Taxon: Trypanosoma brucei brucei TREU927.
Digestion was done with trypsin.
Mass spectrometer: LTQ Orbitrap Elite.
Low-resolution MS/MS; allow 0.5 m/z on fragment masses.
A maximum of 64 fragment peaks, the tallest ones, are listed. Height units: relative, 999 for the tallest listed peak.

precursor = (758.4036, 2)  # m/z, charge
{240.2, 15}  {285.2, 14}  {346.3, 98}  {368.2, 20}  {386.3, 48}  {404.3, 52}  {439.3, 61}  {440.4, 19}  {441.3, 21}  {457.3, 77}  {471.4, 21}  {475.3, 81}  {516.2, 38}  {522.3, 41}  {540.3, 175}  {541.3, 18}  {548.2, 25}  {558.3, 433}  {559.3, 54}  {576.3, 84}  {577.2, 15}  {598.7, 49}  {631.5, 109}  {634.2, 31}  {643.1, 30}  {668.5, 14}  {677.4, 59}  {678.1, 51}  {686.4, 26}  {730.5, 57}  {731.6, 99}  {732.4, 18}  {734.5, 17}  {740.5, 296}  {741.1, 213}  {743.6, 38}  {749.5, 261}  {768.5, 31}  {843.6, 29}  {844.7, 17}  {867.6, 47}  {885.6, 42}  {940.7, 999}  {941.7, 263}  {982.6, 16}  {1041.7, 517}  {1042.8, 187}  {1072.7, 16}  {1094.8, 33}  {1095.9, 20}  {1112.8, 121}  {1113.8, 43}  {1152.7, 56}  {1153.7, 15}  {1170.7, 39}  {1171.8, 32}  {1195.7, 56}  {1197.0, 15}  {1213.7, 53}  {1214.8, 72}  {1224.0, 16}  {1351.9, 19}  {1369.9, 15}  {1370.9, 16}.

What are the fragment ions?
346.3 is y3 +AQK; 631.5 is y6 +DAV; 730.5 is y7 +V; 843.6 is y8 +L; 940.7 is y9 +P; 1041.7 is y10 +T; 1112.8 is y11 +A; 643.1 is y13²⁺ +AT; 686.4 is y14²⁺ +S; 404.3 is b5; 475.3 is b6 +A; 576.3 is b7 +T; 885.6 is b10 +PLV; 1170.7 is b13 +DAV; 1094.8 is y11-H2O; 1195.7 is y12-H2O; 677.4 is y14-H2O²⁺; 285.2 is b4-H2O; 386.3 is b5-H2O; 457.3 is b6-H2O; 558.3 is b7-H2O; 768.5 is b9-H2O; 867.6 is b10-H2O; 982.6 is b11-H2O; 1152.7 is b13-H2O; 749.5 is parent-H2O²⁺; 577.2 is b7 M+1; 844.7 is y8 M+1; 941.7 is y9 M+1; 1042.8 is y10 M+1; 1095.9 is y11-H2O M+1; 1113.8 is y11 M+1; 1153.7 is b13-H2O M+1; 1171.8 is b13 M+1

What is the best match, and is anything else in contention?
GSSATATPLVDAVAQK
Estimated confidence: 99%
Lower-ranked matches: none in contention

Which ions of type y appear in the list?
y3, y6, y7, y8, y9, y10, y11, y13 and y14.

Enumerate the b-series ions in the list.
b5, b6, b7, b10 and b13.

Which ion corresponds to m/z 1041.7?
It is y10 at m/z 1041.7: the last 10 residues (TPLVDAVAQK), charge 1+.

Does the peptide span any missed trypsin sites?
None were missed.